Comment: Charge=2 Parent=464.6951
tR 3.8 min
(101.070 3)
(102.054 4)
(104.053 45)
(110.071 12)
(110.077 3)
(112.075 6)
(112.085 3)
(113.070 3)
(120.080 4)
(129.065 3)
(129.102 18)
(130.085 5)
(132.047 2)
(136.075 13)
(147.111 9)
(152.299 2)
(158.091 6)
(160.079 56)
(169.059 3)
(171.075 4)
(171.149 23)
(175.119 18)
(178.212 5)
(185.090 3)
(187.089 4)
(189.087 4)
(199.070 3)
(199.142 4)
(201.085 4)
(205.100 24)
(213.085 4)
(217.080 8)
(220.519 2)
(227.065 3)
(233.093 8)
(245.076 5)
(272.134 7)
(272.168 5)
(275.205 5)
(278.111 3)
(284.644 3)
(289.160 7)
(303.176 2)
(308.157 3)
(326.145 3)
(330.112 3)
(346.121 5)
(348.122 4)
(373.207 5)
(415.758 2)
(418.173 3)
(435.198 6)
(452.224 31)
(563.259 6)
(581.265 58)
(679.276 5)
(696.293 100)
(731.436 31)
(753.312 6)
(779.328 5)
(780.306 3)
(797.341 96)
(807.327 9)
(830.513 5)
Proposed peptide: MTDEYNR
Chance of being right: 99%
Molecular formula: C37H57N11O15S | Error: +0.0 ppm | Intensity explained: 64% | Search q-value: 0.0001 | Residues whose order the peaks leave open: none
Peak labels:
ion	m/z
y_5	696.293
y_6	797.341
y_4	581.265
imm(M)	104.053
y_3	452.224
a_2	205.100
y_1	175.119
imm(Y)	136.075
int(TD)	217.080
b_2	233.093
y_2-NH3	272.134
y_2	289.160
y_4-H2O	563.259
y_1-NH3	158.091
y_3-NH3	435.198
int(DE)	245.076
y_6-H2O	779.328
int(TDE)	346.121
b_3	348.122
int(TD-CO)	189.087
imm(E)	102.054
y_6-NH3	780.306
int(TD-H2O)	199.070
int(DE-H2O)	227.065
imm(R-NH3)	112.085
b_3-H2O	330.112
int(YN)	278.111

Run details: Protease for the digest: trypsin. Data acquired on Orbitrap Fusion Lumos.